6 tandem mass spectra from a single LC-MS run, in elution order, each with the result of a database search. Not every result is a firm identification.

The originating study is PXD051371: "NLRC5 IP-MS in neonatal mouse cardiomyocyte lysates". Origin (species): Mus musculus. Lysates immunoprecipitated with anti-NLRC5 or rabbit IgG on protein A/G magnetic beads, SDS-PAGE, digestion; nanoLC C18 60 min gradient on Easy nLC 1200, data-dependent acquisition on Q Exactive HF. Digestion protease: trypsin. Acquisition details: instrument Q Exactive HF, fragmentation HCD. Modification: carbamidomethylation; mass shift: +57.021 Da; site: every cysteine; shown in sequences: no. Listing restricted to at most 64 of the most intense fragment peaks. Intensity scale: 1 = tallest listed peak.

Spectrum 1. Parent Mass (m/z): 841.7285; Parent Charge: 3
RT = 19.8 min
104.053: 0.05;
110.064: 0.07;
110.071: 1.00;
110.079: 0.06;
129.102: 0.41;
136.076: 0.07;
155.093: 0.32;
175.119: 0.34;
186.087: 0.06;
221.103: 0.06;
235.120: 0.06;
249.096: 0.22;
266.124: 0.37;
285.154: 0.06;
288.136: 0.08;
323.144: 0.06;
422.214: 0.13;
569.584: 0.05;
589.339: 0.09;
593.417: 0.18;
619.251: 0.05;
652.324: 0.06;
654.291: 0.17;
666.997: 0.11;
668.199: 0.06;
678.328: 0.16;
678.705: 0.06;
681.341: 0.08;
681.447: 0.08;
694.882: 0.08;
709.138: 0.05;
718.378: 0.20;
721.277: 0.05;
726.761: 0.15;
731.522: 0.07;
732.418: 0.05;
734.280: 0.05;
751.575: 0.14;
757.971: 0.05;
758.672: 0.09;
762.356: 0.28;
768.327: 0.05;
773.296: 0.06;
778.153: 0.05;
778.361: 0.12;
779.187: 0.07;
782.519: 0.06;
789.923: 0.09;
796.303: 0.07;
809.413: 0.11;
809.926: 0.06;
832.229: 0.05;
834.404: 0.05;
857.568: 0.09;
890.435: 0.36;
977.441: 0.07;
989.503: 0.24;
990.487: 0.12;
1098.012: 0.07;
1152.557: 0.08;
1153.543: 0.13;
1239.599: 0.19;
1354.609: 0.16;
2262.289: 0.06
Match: HQGVMVGM[Oxidation]GQKDSYVGDEAQSKR
Certainty: 0.90
Also possible: HQGVM[Oxidation]VGMGQKDSYVGDEAQSKR - 0.05
Matched peaks (best match): Imm-H = 110.071 | b2 = 266.124 | y8 = 890.435 | y1 = 175.119 | y9 = 989.503 | b2-NH3 = 249.096 | y6 = 718.378 | y11 = 1239.599 | y12 = 1354.609 | b4 = 422.214 | y5 = 589.339 | int GVM = 288.136 | y10 = 1152.557 | Imm-Y = 136.076 | y18-NH3²⁺ = 977.441 | int QG = 186.087 | b6 = 652.324 | int QGV = 285.154 | b3 = 323.144 | y15²⁺ = 834.404 | Imm-M = 104.053

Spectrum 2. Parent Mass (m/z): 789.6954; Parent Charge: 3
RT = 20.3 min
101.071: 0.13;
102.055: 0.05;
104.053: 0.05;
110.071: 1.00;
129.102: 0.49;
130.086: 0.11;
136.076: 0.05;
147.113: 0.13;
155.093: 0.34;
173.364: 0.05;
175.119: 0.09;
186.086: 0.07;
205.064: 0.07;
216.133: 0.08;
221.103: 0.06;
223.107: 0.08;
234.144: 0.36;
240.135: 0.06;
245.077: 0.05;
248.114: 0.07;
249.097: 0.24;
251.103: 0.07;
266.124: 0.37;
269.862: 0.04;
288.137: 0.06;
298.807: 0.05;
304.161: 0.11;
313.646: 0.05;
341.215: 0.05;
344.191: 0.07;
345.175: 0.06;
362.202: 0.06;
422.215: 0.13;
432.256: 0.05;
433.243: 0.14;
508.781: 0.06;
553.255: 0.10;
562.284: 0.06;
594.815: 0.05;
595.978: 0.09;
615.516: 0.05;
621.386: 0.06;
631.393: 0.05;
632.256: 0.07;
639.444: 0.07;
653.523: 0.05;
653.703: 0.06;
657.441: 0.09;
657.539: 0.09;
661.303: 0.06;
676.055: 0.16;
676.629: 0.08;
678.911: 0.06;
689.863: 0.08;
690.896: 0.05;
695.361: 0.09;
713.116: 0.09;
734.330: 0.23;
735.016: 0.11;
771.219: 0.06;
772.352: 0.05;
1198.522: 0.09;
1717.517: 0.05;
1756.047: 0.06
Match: HQGVMVGM[Oxidation]GQKDSYVGDEAQSK
Certainty: 0.85
Also possible: HQGVM[Oxidation]VGMGQKDSYVGDEAQSK - 0.05
Matched peaks (best match): Imm-H = 110.071 | y1-H2O = 129.102 | b2 = 266.124 | y2 = 234.144 | b2-NH3 = 249.097 | y7 = 734.330 | y4 = 433.243 | y1 = 147.113 | b4 = 422.215 | Imm-Q = 101.071 | y1-NH3 = 130.086 | b5 = 553.255 | y11 = 1198.522 | y2-H2O = 216.133 | int SY-CO = 223.107 | int QG = 186.086 | y3-H2O = 344.191 | int GM[Oxidation] = 205.064 | int SY = 251.103 | b2-H2O = 248.114 | y3 = 362.202 | y5 = 562.284 | int GVM = 288.137 | y3-NH3 = 345.175 | Imm-M = 104.053 | Imm-E = 102.055 | Imm-Y = 136.076 | int DE = 245.077

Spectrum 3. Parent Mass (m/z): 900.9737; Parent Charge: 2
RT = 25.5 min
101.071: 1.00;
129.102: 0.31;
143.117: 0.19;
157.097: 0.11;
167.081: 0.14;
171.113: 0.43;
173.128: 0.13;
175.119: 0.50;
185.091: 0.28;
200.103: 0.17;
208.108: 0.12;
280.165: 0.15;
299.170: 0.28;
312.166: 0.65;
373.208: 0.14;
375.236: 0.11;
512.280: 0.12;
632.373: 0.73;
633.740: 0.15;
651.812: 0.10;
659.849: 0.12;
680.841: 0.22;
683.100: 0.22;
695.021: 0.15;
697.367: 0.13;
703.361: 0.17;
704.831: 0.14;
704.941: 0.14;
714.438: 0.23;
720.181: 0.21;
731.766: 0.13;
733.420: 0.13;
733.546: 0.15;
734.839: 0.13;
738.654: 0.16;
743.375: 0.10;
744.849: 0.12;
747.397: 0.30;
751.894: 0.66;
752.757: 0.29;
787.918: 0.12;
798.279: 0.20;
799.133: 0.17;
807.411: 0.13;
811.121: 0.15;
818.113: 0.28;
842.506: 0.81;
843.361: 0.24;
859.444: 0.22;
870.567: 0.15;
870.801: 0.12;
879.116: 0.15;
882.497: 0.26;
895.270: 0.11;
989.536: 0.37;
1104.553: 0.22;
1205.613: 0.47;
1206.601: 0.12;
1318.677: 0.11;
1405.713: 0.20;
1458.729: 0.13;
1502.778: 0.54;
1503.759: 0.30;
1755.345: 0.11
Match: VAQPSITDNKDGTVTVR
Certainty: 0.99
Matched peaks: Imm-Q = 101.071 | y6 = 632.373 | y14²⁺ = 751.894 | y14 = 1502.778 | y1 = 175.119 | y11 = 1205.613 | b2 = 171.113 | y9 = 989.536 | y7 = 747.397 | b3 = 299.170 | y10 = 1104.553 | y13 = 1405.713 | a2 = 143.117 | y13²⁺ = 703.361 | y15-NH3²⁺ = 807.411 | y12²⁺ = 659.849 | y12 = 1318.677 | y3 = 375.236 | y14-NH3²⁺ = 743.375

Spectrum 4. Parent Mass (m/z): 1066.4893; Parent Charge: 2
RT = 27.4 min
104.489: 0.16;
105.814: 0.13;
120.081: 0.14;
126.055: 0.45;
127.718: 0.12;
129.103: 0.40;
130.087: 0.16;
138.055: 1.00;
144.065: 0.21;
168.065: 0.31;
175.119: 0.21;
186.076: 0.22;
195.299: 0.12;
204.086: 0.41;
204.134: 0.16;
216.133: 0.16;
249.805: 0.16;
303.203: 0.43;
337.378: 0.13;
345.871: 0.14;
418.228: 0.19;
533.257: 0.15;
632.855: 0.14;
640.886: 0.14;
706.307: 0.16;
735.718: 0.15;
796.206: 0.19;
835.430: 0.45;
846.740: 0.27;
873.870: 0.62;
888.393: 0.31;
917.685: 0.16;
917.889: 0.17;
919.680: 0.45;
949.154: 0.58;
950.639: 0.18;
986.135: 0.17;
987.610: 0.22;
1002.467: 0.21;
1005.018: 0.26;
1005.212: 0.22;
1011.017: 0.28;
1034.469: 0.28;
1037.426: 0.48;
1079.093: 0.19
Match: QFRTEMEDLM[Oxidation]SSKDDVGK
Certainty: 0.90
Matched peaks: b8 = 1037.426 | y8 = 835.430 | y3 = 303.203 | y1-H2O = 129.103 | y17²⁺ = 1002.467 | y4 = 418.228 | y2 = 204.134 | y1-NH3 = 130.087 | y5 = 533.257 | Imm-F = 120.081

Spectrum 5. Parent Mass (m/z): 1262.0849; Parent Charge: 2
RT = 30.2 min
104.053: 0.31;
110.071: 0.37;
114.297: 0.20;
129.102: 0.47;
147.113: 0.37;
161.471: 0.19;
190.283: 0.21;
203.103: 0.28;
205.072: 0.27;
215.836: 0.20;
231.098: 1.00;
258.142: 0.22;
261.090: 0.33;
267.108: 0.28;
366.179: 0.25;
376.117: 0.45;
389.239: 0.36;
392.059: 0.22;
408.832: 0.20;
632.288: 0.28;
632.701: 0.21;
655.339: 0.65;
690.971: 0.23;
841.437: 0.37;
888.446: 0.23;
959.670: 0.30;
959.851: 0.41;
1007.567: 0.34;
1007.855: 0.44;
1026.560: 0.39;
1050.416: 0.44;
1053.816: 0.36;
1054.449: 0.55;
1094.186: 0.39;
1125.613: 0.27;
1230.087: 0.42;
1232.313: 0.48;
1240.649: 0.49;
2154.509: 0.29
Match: TEMEDLM[Oxidation]SSKDDVGKSVHELEK
Certainty: 0.75
Also possible: TEM[Oxidation]EDLMSSKDDVGKSVHELEK - 0.15
Matched peaks (best match): b2 = 231.098 | y5 = 655.339 | y11 = 1240.649 | y1-H2O = 129.102 | int MED = 376.117 | precursor-CH4SO²⁺ = 1230.087 | y9 = 1026.560 | Imm-H = 110.071 | y1 = 147.113 | y7 = 841.437 | y3 = 389.239 | Imm-M = 104.053 | a2 = 203.103 | y10 = 1125.613 | int VHE = 366.179 | y2-H2O = 258.142

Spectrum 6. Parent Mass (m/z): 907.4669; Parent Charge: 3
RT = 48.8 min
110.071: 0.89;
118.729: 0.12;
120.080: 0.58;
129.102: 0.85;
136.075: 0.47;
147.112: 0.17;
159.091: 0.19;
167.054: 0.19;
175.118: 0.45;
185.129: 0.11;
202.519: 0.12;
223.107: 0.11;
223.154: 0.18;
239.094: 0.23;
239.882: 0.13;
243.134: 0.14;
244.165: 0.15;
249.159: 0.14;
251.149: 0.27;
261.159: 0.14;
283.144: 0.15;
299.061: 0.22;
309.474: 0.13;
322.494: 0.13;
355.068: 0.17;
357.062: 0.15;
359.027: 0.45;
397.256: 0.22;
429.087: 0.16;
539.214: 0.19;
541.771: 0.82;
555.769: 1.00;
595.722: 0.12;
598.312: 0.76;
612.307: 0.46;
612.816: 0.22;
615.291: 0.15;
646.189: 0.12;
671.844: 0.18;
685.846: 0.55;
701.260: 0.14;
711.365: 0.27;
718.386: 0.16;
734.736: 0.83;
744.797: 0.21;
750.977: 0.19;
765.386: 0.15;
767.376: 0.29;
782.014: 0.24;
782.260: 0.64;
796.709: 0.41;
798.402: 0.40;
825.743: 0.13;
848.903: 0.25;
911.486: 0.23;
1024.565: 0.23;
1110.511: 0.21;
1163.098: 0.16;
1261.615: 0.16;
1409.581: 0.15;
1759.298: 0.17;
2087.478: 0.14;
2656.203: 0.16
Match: [Gln->pyro-Glu]-QAKEERTFHIFYYLLSGAGEHLK
Certainty: 0.90
Matched peaks: b9²⁺ = 555.769 | Imm-H = 110.071 | y1-H2O = 129.102 | Imm-F = 120.080 | b11²⁺ = 685.846 | Imm-Y = 136.075 | b10²⁺ = 612.307 | y8 = 798.402 | b12²⁺ = 767.376 | y7 = 711.365 | b13²⁺ = 848.903 | y10 = 1024.565 | y9 = 911.486 | y3 = 397.256 | b9 = 1110.511 | y1 = 147.112